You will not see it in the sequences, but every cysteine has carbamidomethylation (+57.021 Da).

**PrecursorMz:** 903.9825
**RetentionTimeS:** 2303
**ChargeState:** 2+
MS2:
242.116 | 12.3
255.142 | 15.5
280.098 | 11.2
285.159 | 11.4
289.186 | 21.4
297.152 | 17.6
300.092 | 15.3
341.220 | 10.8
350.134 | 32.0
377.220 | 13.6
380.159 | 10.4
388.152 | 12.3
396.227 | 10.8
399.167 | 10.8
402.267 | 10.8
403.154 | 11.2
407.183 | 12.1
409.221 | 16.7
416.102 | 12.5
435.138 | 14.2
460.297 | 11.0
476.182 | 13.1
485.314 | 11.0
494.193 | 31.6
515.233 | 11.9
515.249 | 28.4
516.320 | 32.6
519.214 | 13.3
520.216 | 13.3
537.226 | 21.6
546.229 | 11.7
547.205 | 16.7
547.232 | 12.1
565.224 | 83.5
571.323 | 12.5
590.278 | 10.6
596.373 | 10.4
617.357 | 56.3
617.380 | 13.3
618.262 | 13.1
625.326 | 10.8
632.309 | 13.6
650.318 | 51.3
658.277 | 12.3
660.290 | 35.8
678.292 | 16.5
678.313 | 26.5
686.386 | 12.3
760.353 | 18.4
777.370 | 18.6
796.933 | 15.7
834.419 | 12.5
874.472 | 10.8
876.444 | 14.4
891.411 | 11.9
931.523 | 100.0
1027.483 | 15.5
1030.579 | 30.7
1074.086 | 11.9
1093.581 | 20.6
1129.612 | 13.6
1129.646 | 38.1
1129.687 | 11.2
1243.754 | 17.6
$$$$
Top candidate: NTYDAIVVGSGITGGIAAK - high
Modifications: none
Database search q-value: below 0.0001
Protein match: BetA-family choline dehydrogenase (CCNA_01706, A0A0H3C822)
Residues: 12-30
Protein's organism: Caulobacter vibrioides
Order taken from the database: N1-D4, G9-I12, A17-K19
Ions assigned: y3 at 289.186; internal YDA at 350.134; y4 at 402.267; b4-18 at 476.182; b4 at 494.193; y6 at 516.320; a5 at 537.226; b5-18 at 547.205; b5 at 565.224; y7 at 617.357; a6 at 650.318; b6-18 at 660.290; b6 at 678.313; b7-17 at 760.353; b7 at 777.370; b8 at 876.444; y11 at 931.523; y12 at 1030.579; y13 at 1129.646

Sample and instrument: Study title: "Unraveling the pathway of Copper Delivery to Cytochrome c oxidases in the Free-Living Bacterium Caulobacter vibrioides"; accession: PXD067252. The sample was prepared from Caulobacter vibrioides NA1000. Recorded for this sample: strain: NA1000; material: whole cells. Protease for the digest: trypsin. Data were collected on timsTOF Pro.